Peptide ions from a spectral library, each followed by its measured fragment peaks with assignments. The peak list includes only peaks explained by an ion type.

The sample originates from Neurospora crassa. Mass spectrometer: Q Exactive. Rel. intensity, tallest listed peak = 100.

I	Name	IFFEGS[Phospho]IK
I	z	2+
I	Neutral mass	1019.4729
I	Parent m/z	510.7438
# mz|rel. int.|Ion
102.0556|2.7|imm(E)
120.0811|100.0|imm(F)
129.1025|22.1|y1-H2O
130.0866|7.8|y1-NH3
147.1131|14.6|y1
233.1651|54.9|a2
249.1238|5.4|int FE-CO
260.1978|5.6|y2
261.1602|11.5|b2
267.1493|7.7|int FF-CO
277.1192|7.8|int FE
295.1446|4.3|int FF
329.2184|5.9|y3-H3PO4
334.1391|1.3|int FEG
386.2403|28.5|y4-H3PO4
515.2830|12.7|y5-H3PO4
595.2537|2.1|y5-H2O
662.3517|43.0|y6-H3PO4
760.3249|4.2|y6
809.4194|13.3|y7-H3PO4
//
Posterior probability: 0.99